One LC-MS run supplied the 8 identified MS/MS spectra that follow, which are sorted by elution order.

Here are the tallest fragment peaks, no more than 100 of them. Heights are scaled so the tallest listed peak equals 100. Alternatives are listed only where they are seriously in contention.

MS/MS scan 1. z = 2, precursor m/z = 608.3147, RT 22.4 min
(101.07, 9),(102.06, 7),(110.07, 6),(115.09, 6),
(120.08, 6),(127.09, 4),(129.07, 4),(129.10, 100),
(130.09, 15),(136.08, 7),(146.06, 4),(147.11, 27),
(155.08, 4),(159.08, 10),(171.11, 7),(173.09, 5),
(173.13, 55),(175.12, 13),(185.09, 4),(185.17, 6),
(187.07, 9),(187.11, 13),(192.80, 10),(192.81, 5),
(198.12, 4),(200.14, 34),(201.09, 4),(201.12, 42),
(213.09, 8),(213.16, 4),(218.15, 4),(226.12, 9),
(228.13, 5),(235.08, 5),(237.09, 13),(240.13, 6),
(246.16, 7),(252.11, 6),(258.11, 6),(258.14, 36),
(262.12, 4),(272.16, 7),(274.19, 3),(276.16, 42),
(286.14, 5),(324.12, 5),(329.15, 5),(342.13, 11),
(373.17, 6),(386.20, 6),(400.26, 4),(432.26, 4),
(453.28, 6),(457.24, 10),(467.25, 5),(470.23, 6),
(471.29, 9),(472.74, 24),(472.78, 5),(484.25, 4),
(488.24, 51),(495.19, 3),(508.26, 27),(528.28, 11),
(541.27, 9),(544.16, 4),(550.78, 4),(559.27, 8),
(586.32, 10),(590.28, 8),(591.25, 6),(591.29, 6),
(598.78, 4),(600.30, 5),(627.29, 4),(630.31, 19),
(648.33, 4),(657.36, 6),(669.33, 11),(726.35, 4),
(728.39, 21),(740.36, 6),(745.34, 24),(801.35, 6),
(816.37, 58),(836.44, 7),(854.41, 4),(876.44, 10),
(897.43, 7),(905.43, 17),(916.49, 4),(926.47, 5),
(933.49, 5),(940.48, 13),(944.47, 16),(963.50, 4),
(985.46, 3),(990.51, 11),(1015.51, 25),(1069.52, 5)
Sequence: SLAKADAAPDEK (very strong, 99%)
Elemental formula: C51H86N14O20 | Protein: Polymeric immunoglobulin receptor (PIGR, P01833) | Residues: 574-585 | Residues the ladder does not order: S1-L2, P9-D10
Ions assigned: y1-18 129.10, y8 816.37, a2 173.13, y4 488.24, b2 201.12, y2 276.16, y2-18 258.14, int AK 200.14, y10^2+ 508.26, y1 147.11, y10 1015.51, y7 745.34, y9^2+ 472.74, b8 728.39, y6 630.31, y9 944.47, y1-17 130.09, b10 940.48, int PDE 342.13, int AD-28 159.08, b6 586.32, b5 471.29, int AD 187.07, int PD 213.09, y5 559.27, b3 272.16, E immonium 102.06, y7^2+ 373.17, int AAP 240.13, int ADA 258.11, b7 657.36, y4-18 470.23, int AKAD 386.20, b5-18 453.28, int ADAA 329.15, b11 1069.52, y9-18 926.47, int PDE-18 324.12, int PD-28 185.09, b4 400.26

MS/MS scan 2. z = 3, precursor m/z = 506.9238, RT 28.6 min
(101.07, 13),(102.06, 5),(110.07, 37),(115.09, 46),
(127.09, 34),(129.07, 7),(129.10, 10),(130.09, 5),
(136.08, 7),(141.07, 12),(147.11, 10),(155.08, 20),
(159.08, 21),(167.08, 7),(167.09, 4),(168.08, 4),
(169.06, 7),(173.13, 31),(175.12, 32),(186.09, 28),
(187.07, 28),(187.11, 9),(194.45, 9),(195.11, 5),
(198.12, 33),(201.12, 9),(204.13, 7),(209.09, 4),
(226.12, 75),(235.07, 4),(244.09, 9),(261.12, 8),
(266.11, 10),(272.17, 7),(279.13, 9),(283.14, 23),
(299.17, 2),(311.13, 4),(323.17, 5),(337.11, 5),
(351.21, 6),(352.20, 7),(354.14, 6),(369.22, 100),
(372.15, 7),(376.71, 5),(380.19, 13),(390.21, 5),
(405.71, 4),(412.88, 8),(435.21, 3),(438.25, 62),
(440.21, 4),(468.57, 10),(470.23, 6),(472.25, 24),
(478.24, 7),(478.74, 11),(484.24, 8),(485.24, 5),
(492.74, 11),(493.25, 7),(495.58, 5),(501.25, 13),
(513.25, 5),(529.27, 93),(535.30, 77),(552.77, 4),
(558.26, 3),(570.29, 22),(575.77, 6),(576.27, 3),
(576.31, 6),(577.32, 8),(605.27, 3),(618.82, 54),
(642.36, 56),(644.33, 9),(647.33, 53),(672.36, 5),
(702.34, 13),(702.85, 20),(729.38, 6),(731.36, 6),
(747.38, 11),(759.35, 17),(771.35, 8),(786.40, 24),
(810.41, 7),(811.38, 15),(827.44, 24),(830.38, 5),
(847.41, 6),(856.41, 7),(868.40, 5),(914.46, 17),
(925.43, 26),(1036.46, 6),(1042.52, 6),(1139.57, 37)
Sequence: PQGPPQQGGHPPPPQ (strong, 90%)
Elemental formula: C67H99N21O20 | Protein: Salivary acidic proline-rich phosphoprotein 1/2 (PRH1, P02810) | Residues: 91-105 | Residues the ladder does not order: P1-Q2, P12-Q15
Ions assigned: y5 535.30, b2 226.12, y4 438.25, y12^2+ 618.82, y13^2+ 647.33, H immonium 110.07, y11 1139.57, a2 198.12, y8 786.40, b3 283.14, y11^2+ 570.29, y14-17^2+ 702.85, y9 914.46, b4 380.19, Q immonium 101.07, p-17^3+ 501.25, b10^2+ 492.74, b3-17 266.11, y12^3+ 412.88, y1-18 129.07, a4 352.20, b9 847.41, y7 729.38, y10 1042.52, b9-17 830.38, y10-17^2+ 513.25, y6 672.36, b2-17 209.09

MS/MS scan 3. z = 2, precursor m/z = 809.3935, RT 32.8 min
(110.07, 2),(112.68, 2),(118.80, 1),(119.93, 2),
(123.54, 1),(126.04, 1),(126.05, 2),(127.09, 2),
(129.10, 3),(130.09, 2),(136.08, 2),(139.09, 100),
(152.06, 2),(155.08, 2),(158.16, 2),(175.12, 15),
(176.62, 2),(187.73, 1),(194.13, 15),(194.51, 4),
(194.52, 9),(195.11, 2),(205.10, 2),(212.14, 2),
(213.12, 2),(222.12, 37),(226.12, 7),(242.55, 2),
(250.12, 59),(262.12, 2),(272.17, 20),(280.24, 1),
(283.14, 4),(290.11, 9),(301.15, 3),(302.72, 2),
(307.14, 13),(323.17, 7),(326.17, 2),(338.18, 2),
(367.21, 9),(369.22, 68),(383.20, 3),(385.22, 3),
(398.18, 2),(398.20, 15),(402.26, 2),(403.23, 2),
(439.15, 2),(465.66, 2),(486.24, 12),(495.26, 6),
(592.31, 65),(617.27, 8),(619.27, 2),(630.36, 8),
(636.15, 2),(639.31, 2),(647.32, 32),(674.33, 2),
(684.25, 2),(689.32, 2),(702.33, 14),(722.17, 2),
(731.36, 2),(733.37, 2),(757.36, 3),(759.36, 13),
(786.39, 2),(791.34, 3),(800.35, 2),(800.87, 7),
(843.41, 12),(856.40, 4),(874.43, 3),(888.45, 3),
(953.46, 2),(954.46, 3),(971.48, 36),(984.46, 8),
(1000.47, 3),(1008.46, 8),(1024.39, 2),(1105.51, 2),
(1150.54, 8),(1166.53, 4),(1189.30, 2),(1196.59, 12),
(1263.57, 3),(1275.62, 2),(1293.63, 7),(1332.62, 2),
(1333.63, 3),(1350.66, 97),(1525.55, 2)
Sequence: [Acetyl]-PQGPPQQGGHPPPPQG (very strong, 99%)
Elemental formula: C71H104N22O22 | Protein: Salivary acidic proline-rich phosphoprotein 1/2 (PRH1, P02810) | Residues: 91-106 | Residues the ladder does not order: P1-Q2, P5-Q6, G9-H10, P14-G16
Ions assigned: y14 1350.66, y6 592.31, b2-18 250.12, y10 971.48, b6 647.32, y4 398.20, b3-18 307.14, y10^2+ 486.24, y9 843.41, y12 1196.59, b10-18 1008.46, int PQ 226.12, y13 1293.63, p-17^2+ 800.87, int PPQ 323.17, y5 495.26, y3-18 283.14, y3 301.15, y14-17 1333.63, y10-17 954.46, b7-18 757.36, int GP 155.08, H immonium 110.07, b11-18 1105.51, int PP 195.11, int GP-28 127.09, y8 786.39

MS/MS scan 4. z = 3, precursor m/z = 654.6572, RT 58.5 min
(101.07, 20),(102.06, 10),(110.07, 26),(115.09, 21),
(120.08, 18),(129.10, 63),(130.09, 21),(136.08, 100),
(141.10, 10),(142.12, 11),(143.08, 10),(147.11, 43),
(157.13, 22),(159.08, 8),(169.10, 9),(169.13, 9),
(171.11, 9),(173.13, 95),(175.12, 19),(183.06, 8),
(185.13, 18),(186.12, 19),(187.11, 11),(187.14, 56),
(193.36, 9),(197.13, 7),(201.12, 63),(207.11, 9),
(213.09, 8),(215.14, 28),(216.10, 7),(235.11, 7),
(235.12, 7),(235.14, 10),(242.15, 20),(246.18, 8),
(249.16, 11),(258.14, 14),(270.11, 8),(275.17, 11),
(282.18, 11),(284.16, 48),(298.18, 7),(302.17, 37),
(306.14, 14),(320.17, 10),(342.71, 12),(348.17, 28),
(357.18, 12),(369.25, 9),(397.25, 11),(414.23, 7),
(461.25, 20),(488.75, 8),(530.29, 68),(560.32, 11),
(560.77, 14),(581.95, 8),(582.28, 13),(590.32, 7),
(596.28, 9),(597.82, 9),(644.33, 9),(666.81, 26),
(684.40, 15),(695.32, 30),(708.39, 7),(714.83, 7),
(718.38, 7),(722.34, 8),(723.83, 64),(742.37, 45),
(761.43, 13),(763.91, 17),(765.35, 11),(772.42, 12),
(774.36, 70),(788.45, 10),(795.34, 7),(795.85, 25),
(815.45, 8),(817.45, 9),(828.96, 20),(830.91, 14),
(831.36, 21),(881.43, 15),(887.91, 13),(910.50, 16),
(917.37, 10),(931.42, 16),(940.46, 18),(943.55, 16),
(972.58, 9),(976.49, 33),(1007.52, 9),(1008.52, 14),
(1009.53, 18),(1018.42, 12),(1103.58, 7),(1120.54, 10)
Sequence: SLTLTGGPDGSPHPDPSAGAK (very strong, 99%)
Elemental formula: C83H132N24O31 | Protein: Corneodesmosin (CDSN, Q15517) | Residues: 464-484 | Residues the ladder does not order: S1-L2, P8-D9, G10-S11, P12-H13, P14-D15, P16-A18, G19-A20
Ions assigned: a2 173.13, y17^2+ 774.36, y6 530.29, y16^2+ 723.83, b2 201.12, y1-18 129.10, int LT-28 187.14, b3-18 284.16, y8 742.37, y1 147.11, b3 302.17, y10 976.49, y15^2+ 695.32, int LT 215.14, y14^2+ 666.81, H immonium 110.07, y1-17 130.09, y19^2+ 881.43, y3-17 258.14, y18^2+ 830.91, y12^2+ 560.77, y3 275.17, b4-18 397.25, y12 1120.54, int TG 159.08, int GPD 270.11, int PD 213.09, y10^2+ 488.75, int PH 235.12, int LT-18 197.13, y16-18^2+ 714.83, int TGG 216.10

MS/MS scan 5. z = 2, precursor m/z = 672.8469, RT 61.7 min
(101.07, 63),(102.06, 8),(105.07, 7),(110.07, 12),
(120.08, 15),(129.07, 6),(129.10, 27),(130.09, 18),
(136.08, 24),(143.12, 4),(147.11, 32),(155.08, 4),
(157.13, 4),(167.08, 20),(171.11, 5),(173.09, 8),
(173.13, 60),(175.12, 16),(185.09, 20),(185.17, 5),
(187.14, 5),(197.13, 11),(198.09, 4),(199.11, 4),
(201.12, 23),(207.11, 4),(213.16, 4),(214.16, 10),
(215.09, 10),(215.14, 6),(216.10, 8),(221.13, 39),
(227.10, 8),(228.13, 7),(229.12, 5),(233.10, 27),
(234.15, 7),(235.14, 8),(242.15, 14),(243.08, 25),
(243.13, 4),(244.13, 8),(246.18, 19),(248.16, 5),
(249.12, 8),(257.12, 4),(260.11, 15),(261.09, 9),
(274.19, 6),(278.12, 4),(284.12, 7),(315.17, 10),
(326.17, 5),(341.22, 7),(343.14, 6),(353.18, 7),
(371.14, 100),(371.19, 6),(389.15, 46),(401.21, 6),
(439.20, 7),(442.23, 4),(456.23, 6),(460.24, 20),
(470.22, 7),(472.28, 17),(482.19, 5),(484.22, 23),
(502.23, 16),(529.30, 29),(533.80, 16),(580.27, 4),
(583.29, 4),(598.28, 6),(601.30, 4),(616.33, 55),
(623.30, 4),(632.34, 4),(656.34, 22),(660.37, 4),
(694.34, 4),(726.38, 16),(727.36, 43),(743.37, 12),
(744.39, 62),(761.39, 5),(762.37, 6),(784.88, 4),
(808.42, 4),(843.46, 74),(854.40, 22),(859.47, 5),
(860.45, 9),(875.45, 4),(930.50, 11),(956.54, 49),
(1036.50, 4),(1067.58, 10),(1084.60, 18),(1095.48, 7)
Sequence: Q[Deamidated]MQLVQSGPEVK (very strong, 99%)
Elemental formula: C57H97N15O20S | Protein: Immunoglobulin heavy variable 1-58 (IGHV1-58, A0A0C4DH39) | Residues: 20-31 | Residues the ladder does not order: Q1-M2, P9-E10
Ions assigned: b3-18 371.14, y8 843.46, Q immonium 101.07, y7 744.39, y6 616.33, y9 956.54, b3 389.15, y7-17 727.36, y1 147.11, y5 529.30, a2 233.10, y1-18 129.10, b2-18 243.08, b4-18 484.22, int EV-28 201.12, y2 246.18, y1-17 130.09, y10 1084.60, y4 472.28, y7-18 726.38, y10-18^2+ 533.80, b4 502.23, int MQ 260.11, int QL 242.15, int QL-28 214.16, y10-17 1067.58, int VQS 315.17, b2 261.09, int QS 216.10, int PE 227.10, a1 102.06, int GPE 284.12, int VQ 228.13, int QLV 341.22, int EV 229.12, int PEV 326.17, int LV-28 185.17, int PE-28 199.11, int GP 155.08, int QS-18 198.09, b5-18 583.29, int LV 213.16, b5 601.30

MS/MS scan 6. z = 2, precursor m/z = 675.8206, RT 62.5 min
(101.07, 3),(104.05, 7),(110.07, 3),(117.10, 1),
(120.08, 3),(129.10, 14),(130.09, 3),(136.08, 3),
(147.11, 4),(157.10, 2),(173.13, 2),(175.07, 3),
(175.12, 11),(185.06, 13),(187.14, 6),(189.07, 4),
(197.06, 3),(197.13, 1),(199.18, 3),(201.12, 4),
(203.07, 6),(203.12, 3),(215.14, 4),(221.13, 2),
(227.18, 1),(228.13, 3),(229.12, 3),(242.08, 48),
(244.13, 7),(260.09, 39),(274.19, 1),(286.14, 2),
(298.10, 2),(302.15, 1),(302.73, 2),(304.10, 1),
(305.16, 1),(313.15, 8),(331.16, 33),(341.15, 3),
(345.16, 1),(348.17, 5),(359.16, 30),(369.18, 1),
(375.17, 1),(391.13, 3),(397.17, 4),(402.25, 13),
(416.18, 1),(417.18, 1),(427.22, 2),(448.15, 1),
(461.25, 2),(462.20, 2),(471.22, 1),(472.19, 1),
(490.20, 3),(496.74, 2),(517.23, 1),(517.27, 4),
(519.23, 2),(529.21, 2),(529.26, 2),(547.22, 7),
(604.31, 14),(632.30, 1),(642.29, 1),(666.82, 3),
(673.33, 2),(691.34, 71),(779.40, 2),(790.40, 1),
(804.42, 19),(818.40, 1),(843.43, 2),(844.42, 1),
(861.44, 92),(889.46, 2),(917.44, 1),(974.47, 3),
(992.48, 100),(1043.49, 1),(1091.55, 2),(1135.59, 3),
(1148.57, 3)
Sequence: DSGVMGISSDQVR (very strong, 99%)
Elemental formula: C53H91N17O22S | Protein: Protein LEG1 homolog (LEG1, Q6P5S2) | Residues: 145-157 | Residues the ladder does not order: D1-S2
Ions assigned: y9 992.48, y8 861.44, y6 691.34, b3-18 242.08, b3 260.09, a4 331.16, b4 359.16, y7 804.42, int GV-28 129.10, y5 604.31, y3 402.25, b2-18 185.06, y1 175.12, int SGV 244.13, M immonium 104.05, b6 547.22, b2 203.07, int IS 201.12, y4 517.27, int MG 189.07, int QV 228.13, b5 490.20, b4-18 341.15, a2 175.07, y11 1148.57, Q immonium 101.07, y9-18 974.47, p-18^2+ 666.82, y8-18 843.43, y10 1091.55, y6-18 673.33, a6 519.23, int GV 157.10, a5 462.20, int IS-28 173.13, b6-18 529.21, y9^2+ 496.74, y2 274.19, int MGI 302.15, b7-18 642.29, y8-17 844.42, int SGVM 375.17, int GVMG 345.16, b5-18 472.19

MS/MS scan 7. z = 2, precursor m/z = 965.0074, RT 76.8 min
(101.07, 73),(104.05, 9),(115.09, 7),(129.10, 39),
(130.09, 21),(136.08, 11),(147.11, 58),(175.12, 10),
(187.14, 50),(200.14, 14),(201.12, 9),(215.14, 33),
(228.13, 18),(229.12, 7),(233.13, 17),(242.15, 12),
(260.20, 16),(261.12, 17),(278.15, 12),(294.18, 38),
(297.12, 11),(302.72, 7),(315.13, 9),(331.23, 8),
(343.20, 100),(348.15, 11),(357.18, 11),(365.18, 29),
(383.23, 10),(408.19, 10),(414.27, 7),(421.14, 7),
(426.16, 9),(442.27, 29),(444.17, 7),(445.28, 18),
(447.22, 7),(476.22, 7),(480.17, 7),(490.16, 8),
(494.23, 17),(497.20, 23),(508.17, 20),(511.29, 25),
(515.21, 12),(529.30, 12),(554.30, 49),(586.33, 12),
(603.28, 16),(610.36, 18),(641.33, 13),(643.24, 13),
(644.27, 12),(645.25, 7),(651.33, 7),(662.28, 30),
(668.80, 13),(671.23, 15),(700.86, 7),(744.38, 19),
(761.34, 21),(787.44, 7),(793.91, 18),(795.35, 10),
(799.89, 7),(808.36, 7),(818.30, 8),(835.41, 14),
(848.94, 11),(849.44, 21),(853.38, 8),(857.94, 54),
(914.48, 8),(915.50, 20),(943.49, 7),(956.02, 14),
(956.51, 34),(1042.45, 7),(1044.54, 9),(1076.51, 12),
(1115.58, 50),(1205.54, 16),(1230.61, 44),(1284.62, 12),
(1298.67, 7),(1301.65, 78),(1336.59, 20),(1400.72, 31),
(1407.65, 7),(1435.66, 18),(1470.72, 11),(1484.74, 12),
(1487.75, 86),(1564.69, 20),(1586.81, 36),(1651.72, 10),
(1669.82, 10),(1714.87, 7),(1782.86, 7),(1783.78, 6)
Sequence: TLQVSVADAEQRGENALK (very strong, 99%)
Elemental formula: C80H137N25O30 | Protein: Keratin, type II cytoskeletal 4 (KRT4, P19013) | Residues: 378-395 | Residues the ladder does not order: G13-E14
Ions assigned: b3 343.20, y14 1487.75, y12 1301.65, Q immonium 101.07, y1 147.11, y16^2+ 857.94, a2 187.14, y10 1115.58, y11 1230.61, y1-18 129.10, y15 1586.81, b2 215.14, y13 1400.72, b4 442.27, b5-18 511.29, y1-17 130.09, y16-18^2+ isotope 849.44, y8 915.50, y14^2+ 744.38, int QV 228.13, b6-18 610.36, y4 445.28, y15^2+ 793.91, y2 260.20, b16^2+ 835.41, int QV-28 200.14, b12-17^2+ 641.33, y12-17 1284.62, b14 1484.74, int LQ 242.15, b5 529.30, int VADA 357.18, y14-17 1470.72, y16-18^2+ 848.94, int ENA-18 297.12, b16 1669.82, y9 1044.54, int ENA 315.13, y3 331.23, y17^2+ 914.48, y7 787.44, y13^2+ 700.86, y12^2+ 651.33, b12 1298.67, y16 1714.87, b15^2+ 799.89, a4 414.27, int DAEQ 444.17

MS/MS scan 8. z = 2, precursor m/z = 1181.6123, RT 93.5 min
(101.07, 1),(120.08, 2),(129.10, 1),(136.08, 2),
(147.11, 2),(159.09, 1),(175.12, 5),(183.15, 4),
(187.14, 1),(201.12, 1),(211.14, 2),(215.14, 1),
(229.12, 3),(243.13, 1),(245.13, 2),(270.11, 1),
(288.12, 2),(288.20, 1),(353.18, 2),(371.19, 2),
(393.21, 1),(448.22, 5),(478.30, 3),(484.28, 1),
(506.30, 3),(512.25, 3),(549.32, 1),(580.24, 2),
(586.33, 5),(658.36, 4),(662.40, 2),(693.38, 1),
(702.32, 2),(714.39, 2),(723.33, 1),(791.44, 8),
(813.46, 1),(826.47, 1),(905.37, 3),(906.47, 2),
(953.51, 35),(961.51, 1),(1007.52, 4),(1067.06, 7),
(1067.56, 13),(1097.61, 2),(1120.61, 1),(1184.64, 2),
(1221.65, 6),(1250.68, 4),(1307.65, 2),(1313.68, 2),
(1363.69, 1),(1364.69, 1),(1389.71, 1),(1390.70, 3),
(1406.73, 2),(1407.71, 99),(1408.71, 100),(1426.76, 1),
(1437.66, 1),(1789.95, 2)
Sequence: [Carbamyl]-N[Deamidated]KVELQAKADTLTDEINFLR (strong, 95%)
Elemental formula: C102H168N28O36 | Residues the ladder does not order: N1-K8, A9-D10, T11-L12, N17-F18
Ions assigned: y12 isotope 1408.71, y12 1407.71, y6 791.44, y10 1221.65, y1 175.12, y8 1007.52, y7 906.47, int ADT 288.12, y5 662.40, int ELQ 371.19, int ELQ-18 353.18, F immonium 120.08, b2-17 270.11, Q immonium 101.07, y4 549.32, y2 288.20

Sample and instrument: Taxon: Homo sapiens. The sample: material: saliva; clinical group: healthy; fraction: 1. Precursors were fragmented using HCD.